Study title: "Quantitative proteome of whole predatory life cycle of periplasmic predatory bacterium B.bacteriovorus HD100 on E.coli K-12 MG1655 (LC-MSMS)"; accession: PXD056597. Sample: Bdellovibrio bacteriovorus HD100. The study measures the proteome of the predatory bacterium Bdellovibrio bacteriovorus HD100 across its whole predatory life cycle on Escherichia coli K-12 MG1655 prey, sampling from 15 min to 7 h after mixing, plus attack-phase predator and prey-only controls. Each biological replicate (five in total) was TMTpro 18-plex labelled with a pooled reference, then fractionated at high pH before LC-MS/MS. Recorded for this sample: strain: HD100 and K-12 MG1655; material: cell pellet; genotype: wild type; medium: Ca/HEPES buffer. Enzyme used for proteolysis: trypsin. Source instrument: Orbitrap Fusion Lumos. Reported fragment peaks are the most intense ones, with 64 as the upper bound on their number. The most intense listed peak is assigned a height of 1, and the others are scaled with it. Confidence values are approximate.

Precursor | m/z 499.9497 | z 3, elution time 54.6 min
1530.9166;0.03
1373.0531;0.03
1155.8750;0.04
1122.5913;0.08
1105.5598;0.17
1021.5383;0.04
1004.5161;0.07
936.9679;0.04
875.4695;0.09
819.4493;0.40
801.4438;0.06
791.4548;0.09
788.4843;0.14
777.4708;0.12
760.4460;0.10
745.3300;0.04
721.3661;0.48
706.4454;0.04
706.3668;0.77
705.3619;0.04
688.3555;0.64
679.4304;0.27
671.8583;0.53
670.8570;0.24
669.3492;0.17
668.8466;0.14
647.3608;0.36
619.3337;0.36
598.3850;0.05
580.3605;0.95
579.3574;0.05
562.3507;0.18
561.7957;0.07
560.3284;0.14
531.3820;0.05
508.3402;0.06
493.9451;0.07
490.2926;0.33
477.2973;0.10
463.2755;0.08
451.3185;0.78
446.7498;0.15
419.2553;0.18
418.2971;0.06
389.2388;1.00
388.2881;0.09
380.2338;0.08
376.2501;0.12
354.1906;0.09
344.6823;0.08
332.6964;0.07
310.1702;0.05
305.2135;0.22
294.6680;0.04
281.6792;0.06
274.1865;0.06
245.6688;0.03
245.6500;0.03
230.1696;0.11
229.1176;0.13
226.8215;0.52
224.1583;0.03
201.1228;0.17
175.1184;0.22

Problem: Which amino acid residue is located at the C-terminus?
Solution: Arginine, R.

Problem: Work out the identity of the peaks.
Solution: 175.1184 (y1), 274.1865 (y2), 332.6964 (y5^2), 777.4708 (y6), 389.2388 (y6^2), 446.7498 (y7^2), 1021.5383 (y8), 1122.5913 (y9), 561.7957 (y9^2), 376.2501 (b1), 477.2973 (b2), 721.3661 (b4), 560.3284 (y4-NH3), 647.3608 (y5-NH3), 760.4460 (y6-NH3), 380.2338 (y6-H2O^2), 875.4695 (y7-NH3), 1004.5161 (y8-NH3), 1105.5598 (y9-NH3), 493.9451 (parent-H2O^3), 305.2135 (cleaved tag)

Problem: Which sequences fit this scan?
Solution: [TMTpro]-ATEDLSFRVR (high)

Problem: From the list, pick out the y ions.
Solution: y1, y2, y5, y6, y7, y8 and y9.

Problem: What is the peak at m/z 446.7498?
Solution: m/z 446.7498 is assigned as y7^2, that is, the last 7 residues (DLSFRVR), charge 2+.